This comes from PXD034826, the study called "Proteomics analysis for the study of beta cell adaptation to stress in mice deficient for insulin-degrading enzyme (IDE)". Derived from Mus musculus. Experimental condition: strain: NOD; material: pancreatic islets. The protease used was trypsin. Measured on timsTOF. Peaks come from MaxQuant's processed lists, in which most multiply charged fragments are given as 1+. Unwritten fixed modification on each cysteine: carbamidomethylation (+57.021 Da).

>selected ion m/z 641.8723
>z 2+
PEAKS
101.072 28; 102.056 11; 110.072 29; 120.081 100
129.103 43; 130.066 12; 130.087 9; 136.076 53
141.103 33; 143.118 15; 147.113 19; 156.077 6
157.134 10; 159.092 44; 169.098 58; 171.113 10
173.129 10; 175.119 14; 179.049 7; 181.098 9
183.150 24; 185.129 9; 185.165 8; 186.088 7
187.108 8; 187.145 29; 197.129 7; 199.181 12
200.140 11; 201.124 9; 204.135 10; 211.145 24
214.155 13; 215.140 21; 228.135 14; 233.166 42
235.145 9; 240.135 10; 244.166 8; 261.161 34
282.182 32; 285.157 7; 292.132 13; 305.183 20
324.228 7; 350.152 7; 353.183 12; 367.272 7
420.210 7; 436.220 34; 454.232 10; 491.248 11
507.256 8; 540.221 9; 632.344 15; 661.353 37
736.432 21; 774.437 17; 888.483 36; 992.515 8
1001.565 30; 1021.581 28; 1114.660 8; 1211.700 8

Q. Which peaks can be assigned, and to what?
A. 147.113 -> y1 | 204.135 -> y2 | 305.183 -> y3 | 420.210 -> y4 | 491.248 -> y5 | 661.353 -> y7 | 774.437 -> y8 | 888.483 -> y9 | 1001.565 -> y10 | 1114.660 -> y11 | 1211.700 -> y12 | 169.098 -> b2 | 282.182 -> b3 | 129.103 -> y1-H2O | 130.087 -> y1-NH3 | 187.108 -> y2-NH3 | 141.103 -> a2 | 285.157 -> internal NIG | 324.228 -> internal PII

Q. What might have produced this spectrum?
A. APIINIGIADTGK 99%

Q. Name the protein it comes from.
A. Transducin beta-like protein 2 (Tbl2, Q9R099), residues 185 to 197.

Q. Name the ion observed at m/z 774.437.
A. Ion: y8. m/z: 774.437. Corresponds to the last 8 residues (IGIADTGK), charge 1+.

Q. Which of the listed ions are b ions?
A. b2 and b3.